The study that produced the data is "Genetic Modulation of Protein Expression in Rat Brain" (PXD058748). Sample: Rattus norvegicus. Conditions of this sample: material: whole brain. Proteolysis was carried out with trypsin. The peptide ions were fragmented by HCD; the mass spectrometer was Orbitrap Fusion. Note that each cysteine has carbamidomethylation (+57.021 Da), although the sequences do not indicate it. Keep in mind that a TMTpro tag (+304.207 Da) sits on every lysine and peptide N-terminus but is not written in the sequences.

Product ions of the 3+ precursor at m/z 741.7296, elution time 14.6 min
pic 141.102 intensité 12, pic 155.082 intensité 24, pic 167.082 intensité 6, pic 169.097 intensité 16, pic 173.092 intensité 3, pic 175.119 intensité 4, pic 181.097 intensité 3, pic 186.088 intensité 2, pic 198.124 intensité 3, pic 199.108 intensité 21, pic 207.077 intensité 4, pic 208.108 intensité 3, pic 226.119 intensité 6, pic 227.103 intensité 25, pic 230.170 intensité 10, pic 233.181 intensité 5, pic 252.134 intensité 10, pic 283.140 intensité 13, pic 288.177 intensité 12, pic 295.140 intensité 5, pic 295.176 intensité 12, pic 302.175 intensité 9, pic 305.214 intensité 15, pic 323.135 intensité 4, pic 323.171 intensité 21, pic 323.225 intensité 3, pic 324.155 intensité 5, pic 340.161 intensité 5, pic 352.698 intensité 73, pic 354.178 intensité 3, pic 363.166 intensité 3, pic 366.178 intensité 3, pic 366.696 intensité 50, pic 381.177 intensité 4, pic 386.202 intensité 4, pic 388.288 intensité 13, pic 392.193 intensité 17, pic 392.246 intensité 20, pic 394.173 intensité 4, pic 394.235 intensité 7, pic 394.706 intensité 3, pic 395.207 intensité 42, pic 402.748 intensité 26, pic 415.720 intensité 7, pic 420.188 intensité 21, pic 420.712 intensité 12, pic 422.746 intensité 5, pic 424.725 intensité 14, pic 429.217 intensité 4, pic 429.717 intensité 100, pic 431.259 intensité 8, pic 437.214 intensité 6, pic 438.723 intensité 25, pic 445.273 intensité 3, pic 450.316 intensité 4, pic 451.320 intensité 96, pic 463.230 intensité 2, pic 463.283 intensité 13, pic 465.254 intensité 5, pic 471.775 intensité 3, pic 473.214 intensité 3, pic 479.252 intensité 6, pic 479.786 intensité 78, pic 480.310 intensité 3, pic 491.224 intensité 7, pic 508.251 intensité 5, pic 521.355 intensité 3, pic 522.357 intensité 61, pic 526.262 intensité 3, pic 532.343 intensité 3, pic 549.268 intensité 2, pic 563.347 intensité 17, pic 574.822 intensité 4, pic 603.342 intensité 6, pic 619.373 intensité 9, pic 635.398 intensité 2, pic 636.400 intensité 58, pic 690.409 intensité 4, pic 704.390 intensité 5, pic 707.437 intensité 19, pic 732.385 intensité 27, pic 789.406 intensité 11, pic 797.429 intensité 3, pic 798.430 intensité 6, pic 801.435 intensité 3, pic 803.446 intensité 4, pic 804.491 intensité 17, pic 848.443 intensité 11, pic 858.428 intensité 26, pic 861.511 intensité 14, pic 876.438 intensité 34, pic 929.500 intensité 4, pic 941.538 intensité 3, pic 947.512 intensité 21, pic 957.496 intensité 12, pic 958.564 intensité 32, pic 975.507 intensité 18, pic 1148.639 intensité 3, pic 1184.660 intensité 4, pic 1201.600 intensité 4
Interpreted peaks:
* 226.119 = internal GPA
* 252.134 = internal PGP
* 283.140 = internal PAN
* 305.214 = cleaved tag
* 323.171 = internal PGPA
* 324.155 = internal PEP
* 340.161 = internal GPAN
* 354.178 = internal PANA
* 381.177 = internal PEPG
* 392.246 = b1
* 394.235 = y5-NH3 2+
* 402.748 = y5 2+
* 422.746 = y6-NH3 2+
* 431.259 = y6 2+
* 437.214 = internal PGPAN
* 445.273 = b2-H2O
* 451.320 = y1
* 463.283 = b2
* 479.786 = y7 2+
* 508.251 = internal PGPANA
* 522.357 = y2
* 549.268 = internal PEPGPA
* 603.342 = b4-CH4SO
* 619.373 = y3-NH3
* 636.400 = y3
* 690.409 = y4-NH3
* 707.437 = y4
* 732.385 = b5-CH4SO
* 789.406 = b6-CH4SO
* 804.491 = y5
* 861.511 = y6
* 876.438 = b7-CH4SO
* 941.538 = y7-NH3
* 958.564 = y7
* 975.507 = b8-CH4SO
* 1184.660 = y9
* 1201.600 = b10-CH4SO
Suggested sequence: SAM(ox)GEGSVPEPGPANAK (0.90)
Modifications: oxidation on M3
Formula: C82[13C]14H157N21[15N]4O32S
Calculated mass: 2222.1498 Da
Mass error: +7.7 ppm
Intensity explained: 48%
Cleavages seen: 10 of 16
Protein match: Amyloid beta precursor protein binding family B member 1 (Apbb1, P46933)
Position in protein: 52-68
Observed mass: 2222.167 Da